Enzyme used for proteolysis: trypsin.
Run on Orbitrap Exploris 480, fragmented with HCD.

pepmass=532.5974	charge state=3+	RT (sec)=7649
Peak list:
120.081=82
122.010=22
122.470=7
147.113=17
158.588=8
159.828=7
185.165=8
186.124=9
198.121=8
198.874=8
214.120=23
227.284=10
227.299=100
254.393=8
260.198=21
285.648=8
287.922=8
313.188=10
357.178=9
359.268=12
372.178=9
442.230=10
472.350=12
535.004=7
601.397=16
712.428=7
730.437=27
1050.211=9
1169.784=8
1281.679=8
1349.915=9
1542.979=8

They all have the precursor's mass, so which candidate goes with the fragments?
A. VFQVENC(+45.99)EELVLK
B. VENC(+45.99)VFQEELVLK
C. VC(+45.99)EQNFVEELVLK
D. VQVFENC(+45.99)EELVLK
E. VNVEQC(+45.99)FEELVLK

Answer: E, VNVEQC(+45.99)FEELVLK. Matched b and y ions by option: 6 for A, 6 for B, 6 for C, 6 for D and 9 for E.

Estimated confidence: high
Peak identities:
120.081  imm F
147.113  y1
186.124  a2
214.120  b2
260.198  y2
313.188  b3
357.178  int(VEQ)
359.268  y3
372.178  int(EEL)
442.230  b4
472.350  y4
601.397  y5
712.428  y6-18
730.437  y6